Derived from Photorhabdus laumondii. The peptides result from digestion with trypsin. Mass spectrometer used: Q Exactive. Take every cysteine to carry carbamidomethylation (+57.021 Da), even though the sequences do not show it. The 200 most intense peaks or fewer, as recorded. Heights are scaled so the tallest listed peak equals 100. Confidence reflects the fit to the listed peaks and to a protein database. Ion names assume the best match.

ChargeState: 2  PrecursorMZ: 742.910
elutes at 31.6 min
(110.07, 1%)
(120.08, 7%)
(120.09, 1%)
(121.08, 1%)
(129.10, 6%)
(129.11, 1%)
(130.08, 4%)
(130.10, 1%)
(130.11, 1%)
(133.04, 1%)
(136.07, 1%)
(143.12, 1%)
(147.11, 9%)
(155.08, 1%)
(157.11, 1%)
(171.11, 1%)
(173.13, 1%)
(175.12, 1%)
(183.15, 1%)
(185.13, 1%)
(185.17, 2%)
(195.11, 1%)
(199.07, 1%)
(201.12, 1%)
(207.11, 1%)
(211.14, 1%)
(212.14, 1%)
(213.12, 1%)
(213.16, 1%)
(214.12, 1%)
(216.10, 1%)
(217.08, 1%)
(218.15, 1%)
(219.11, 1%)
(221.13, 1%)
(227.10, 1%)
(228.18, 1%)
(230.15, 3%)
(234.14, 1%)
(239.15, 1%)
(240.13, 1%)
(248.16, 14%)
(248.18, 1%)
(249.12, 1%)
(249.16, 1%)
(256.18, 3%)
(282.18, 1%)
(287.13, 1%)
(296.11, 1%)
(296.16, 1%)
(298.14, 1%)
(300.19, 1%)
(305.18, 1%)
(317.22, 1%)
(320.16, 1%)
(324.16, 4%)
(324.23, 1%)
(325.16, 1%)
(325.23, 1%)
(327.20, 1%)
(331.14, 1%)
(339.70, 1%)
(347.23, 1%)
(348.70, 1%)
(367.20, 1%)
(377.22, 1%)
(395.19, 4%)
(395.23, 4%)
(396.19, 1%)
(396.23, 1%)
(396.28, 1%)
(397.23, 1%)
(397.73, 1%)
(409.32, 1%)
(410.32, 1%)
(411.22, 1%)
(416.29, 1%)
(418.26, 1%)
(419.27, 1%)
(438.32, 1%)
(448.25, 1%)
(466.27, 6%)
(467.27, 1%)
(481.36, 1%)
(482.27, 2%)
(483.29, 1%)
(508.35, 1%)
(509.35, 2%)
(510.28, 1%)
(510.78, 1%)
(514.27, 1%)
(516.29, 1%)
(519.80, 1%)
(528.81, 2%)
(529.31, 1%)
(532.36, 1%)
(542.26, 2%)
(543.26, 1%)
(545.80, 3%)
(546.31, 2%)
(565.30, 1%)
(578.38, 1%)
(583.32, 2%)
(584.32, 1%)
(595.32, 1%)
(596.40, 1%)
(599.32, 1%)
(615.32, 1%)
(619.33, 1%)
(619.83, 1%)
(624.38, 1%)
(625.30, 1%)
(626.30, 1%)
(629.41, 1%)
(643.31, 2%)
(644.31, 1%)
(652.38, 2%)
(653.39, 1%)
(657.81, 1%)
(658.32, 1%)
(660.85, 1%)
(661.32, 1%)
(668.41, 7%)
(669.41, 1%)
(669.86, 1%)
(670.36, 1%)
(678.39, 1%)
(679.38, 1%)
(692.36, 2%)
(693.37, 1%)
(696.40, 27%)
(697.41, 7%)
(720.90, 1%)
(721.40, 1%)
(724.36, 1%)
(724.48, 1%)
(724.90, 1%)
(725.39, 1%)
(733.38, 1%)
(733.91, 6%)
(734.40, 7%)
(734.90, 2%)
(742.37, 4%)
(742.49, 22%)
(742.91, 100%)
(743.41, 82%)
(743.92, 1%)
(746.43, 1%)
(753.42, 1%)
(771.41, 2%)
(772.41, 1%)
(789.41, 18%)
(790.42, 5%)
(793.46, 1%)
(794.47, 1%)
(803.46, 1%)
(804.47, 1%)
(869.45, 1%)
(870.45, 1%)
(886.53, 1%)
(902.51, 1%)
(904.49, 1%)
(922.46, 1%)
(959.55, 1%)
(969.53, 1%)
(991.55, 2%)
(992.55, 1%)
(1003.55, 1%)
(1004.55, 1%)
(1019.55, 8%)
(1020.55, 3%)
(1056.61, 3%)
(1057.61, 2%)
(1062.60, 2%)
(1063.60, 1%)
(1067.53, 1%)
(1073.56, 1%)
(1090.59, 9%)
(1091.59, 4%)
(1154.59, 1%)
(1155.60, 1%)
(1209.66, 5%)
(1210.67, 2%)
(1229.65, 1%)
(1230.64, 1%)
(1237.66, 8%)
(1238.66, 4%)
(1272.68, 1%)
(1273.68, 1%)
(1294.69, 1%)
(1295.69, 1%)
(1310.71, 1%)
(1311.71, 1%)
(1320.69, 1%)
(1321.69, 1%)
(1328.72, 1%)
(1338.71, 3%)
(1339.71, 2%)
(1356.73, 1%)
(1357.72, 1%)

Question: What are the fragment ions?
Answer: y1 +K = 147.11, y2 +T = 248.16, y3 +F = 395.23, y4 +A = 466.27, y6 +PE = 692.36, y7 +P = 789.41, y9 +TI = 1003.55, y11 +PE = 1229.65, y12 +V = 1328.72, b2 +RV = 256.18, b4 +PE = 482.27, b5 +T = 583.32, b6 +I = 696.40, b6^2+ = 348.70, b7 +P = 793.46, b7^2+ = 397.23, b9 +PE = 1019.55, b9^2+ = 510.28, b10 +A = 1090.59, b10^2+ = 545.80, b11 +F = 1237.66, b11^2+ = 619.33, b12 +T = 1338.71, b12^2+ = 669.86, y1-18 = 129.10, y1-17 = 130.08, y2-18 = 230.15, y3-18 = 377.22, y4-18 = 448.25, y7-18 = 771.41, b2-17 = 239.15, b6-18 = 678.39, b6-17 = 679.38, b6-18^2+ = 339.70, b10-17 = 1073.56, b12-18 = 1320.69, b12-18^2+ = 660.85, a1 = 129.11, a2 = 228.18, a6 = 668.41, a9 = 991.55, a10 = 1062.60, a11 = 1209.66, a12 = 1310.71, p-18^2+ = 733.91, p-17^2+ = 734.40, p^2+ = 742.91, internal-IP-28 = 183.15, internal-PP = 195.11, internal-IP = 211.14, internal-AF = 219.11, internal-FT-28 = 221.13, internal-PE = 227.10, internal-FT = 249.12, internal-PEA = 298.14, internal-AFT = 320.16, internal-PPE = 324.16, internal-PPEA = 395.19, internal-PPEAF = 542.26, internal-PPEAFT = 643.31, imm(F) = 120.08, imm(F) isotope = 121.08, y2 isotope = 249.16, internal-PPE isotope = 325.16, internal-PPEA isotope = 396.19, y3 isotope = 396.23, b7^2+ isotope = 397.73, y4 isotope = 467.27, b9^2+ isotope = 510.78, internal-PPEAF isotope = 543.26, b10^2+ isotope = 546.31, b5 isotope = 584.32, b11^2+ isotope = 619.83, internal-PPEAFT isotope = 644.31, a6 isotope = 669.41, b12^2+ isotope = 670.36, y6 isotope = 693.37, b6 isotope = 697.41, p-17^2+ isotope = 734.90, p^2+ isotope = 743.41, p^2+ 2nd isotope = 743.92, y7-18 isotope = 772.41, y7 isotope = 790.42, b7 isotope = 794.47, a9 isotope = 992.55, y9 isotope = 1004.55, b9 isotope = 1020.55, a10 isotope = 1063.60, b10 isotope = 1091.59, a11 isotope = 1210.67, y11 isotope = 1230.64, b11 isotope = 1238.66, a12 isotope = 1311.71, b12-18 isotope = 1321.69, b12 isotope = 1339.71

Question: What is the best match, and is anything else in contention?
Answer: RVPETIPPEAFTK - firm, 99%

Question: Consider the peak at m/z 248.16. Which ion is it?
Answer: The ion y2 gives the peak at m/z 248.16; it corresponds to the last 2 residues (TK), charge 1+.